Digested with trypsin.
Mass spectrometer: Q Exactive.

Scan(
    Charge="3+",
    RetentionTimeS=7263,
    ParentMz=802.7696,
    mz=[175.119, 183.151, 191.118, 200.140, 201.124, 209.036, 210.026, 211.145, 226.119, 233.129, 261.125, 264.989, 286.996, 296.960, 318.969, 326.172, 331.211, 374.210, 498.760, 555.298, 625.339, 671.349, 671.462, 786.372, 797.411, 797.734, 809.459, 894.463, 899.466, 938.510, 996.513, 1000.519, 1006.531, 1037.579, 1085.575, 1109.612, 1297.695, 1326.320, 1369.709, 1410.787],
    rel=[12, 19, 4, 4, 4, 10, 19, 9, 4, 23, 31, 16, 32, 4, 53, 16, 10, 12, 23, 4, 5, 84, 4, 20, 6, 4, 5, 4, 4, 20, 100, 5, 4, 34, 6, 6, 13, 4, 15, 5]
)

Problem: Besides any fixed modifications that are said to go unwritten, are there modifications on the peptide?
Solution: Negative.

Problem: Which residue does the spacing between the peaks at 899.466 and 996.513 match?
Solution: Here the gap is 97.047, a match for proline (P) with its residue mass of 97.053.

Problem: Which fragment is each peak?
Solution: 996.513 -> y9, 671.349 -> y6, 1037.579 -> b9, 261.125 -> internal PY, 498.760 -> y9++, 233.129 -> internal PY-CO, 786.372 -> y7, 938.510 -> b8, 183.151 -> internal PL-CO, 326.172 -> internal EVP, 1369.709 -> y12, 1297.695 -> b11, 175.119 -> y1, 374.210 -> internal PYL, 331.211 -> y3, 211.145 -> internal PL, 1109.612 -> y10, 809.459 -> b7, 625.339 -> internal PLWEV, 1410.787 -> b12, 899.466 -> y8, 226.119 -> internal PQ, 555.298 -> y10++

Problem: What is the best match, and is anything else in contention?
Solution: VANKPLWEVPYLPIDPQDVGR (99%)

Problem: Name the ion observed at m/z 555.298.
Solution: At m/z 555.298: y10++, corresponding to the last 10 residues (LPIDPQDVGR), charge 2+.

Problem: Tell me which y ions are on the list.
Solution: y1, y3, y6, y7, y8, y9, y10 and y12.

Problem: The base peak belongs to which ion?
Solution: The ion y9 gives the peak at m/z 996.513; it corresponds to the last 9 residues (PIDPQDVGR), charge 1+.

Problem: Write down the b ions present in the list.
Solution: b7, b8, b9, b11 and b12.